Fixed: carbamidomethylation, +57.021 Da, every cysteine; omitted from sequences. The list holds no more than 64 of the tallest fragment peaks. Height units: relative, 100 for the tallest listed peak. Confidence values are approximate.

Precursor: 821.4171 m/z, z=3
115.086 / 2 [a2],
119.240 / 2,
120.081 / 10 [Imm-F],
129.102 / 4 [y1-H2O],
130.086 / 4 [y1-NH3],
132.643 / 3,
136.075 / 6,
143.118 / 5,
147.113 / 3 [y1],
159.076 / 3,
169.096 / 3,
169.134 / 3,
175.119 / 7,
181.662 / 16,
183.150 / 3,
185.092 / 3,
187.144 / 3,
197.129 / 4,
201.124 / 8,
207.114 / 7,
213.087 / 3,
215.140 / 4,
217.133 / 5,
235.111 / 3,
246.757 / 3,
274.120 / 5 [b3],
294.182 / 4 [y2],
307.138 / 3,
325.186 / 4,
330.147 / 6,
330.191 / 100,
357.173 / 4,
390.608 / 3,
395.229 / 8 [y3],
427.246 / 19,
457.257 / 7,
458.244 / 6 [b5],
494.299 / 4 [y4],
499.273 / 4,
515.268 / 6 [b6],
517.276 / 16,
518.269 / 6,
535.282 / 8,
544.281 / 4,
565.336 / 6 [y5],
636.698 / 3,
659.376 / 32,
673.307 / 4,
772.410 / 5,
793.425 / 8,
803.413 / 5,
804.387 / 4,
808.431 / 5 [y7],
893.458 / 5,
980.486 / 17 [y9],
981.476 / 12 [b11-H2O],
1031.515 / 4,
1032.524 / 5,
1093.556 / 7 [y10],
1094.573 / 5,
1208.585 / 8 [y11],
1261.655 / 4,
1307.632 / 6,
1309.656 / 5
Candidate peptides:
1. AAMLAGIGENAGVVDIGDGWAVTFK	very high, 99%
Precursor mass error: -0.7 ppm; Explained intensity: 23%; Residues whose order the peaks leave open: A1-M3, L4-A5, I7-V14, G17-D18, G19-W20

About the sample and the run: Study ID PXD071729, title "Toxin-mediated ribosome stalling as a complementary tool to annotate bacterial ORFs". The sample analysed here came from Mycobacterium tuberculosis H37Rv. enzyme=trypsin. The spectra were recorded on Orbitrap Eclipse.